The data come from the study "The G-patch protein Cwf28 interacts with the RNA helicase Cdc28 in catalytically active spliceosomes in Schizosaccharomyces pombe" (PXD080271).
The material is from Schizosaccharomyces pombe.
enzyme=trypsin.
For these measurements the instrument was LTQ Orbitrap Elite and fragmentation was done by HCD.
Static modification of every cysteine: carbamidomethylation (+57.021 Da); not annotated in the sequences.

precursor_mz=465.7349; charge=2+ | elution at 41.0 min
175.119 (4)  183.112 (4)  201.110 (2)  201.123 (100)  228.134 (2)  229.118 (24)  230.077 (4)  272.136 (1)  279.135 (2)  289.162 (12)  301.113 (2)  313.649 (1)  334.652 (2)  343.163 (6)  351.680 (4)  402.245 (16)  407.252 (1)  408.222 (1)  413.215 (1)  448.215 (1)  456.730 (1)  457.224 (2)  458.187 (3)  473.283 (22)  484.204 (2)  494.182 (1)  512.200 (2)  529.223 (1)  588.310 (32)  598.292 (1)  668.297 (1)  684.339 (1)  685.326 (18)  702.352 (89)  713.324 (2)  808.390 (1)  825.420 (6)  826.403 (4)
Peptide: DLNDAINR
Chance of being right: 0.99
Modifications: none
Elemental formula: C37H63N13O15
Calculated mass: 929.4567 Da
Error: -1.5 ppm
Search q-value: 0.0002
Species: Schizosaccharomyces pombe
Neutral mass: 929.455 Da
Stretches of unproven order: none
Peak identities: y1 175.119; a2 201.123; LN internal 228.134; b2 229.118; ND internal 230.077; y2-NH3 272.136; y2 289.162; NDA internal 301.113; b3 343.163; y6(2+) 351.680; y3 402.245; y7(2+) 408.222; prec-H2O(2+) 456.730; prec-NH3(2+) 457.224; b4 458.187; y4 473.283; b5-NH3 512.200; b5 529.223; y5 588.310; y6-H2O 684.339; y6-NH3 685.326; y6 702.352